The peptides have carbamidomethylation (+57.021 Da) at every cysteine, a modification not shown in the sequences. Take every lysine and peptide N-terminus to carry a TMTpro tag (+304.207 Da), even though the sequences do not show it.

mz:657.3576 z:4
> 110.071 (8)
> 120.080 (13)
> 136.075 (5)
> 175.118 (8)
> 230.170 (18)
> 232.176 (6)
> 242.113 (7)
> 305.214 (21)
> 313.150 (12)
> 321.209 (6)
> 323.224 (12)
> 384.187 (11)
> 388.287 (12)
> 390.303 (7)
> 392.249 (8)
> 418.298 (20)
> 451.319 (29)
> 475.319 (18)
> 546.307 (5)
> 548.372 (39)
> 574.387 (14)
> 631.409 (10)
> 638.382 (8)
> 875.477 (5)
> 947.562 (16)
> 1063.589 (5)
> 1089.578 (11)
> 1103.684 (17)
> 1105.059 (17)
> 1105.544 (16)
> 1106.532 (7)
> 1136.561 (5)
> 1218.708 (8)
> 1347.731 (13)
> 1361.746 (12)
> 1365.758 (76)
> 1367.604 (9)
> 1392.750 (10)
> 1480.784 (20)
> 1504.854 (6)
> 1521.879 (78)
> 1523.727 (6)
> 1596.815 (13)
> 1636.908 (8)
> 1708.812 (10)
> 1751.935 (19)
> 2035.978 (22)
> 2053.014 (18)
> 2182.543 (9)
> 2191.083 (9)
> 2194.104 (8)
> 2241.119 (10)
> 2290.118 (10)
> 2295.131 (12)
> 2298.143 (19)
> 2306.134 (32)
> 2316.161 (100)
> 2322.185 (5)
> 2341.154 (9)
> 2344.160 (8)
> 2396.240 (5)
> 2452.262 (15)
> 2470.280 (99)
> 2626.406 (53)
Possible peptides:
1) LGVGEDDDFRDQGLTRPK	0.99
Mods: only the fixed ones
Calculated monoisotopic mass: 2625.4008 Da
Protein match: U3 small nucleolar RNA-associated protein 25 homolog (Utp25, Q8BTT6)
Taxon: Mus musculus
Residues the ladder does not order: E5-D6, F9-R10, Q12-G13, L14-R16
What each peak is: imm F = 120.08, tag ion = 305.21, a1 = 390.30, b1 = 418.30, y1 = 451.32, b2 = 475.32, y11³⁺ = 546.31, y2 = 548.37, b3 = 574.39, b4 = 631.41, b6 = 875.48, y7 = 1103.68, y17²⁺ = 1105.06, y8 = 1218.71, y10-NH3 = 1504.85, y10 = 1521.88, b11 = 1523.73, y11 = 1636.91, b13 = 1708.81, y12 = 1751.94, y15 = 2053.01, precursor = 2626.41

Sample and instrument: Organism(s): Mus musculus. Recorded for this sample: material: chondrocytes; extract: total protein (unenriched); fraction: 12. The proteins had been digested by trypsin. The mass spectrometer was Orbitrap Fusion Lumos.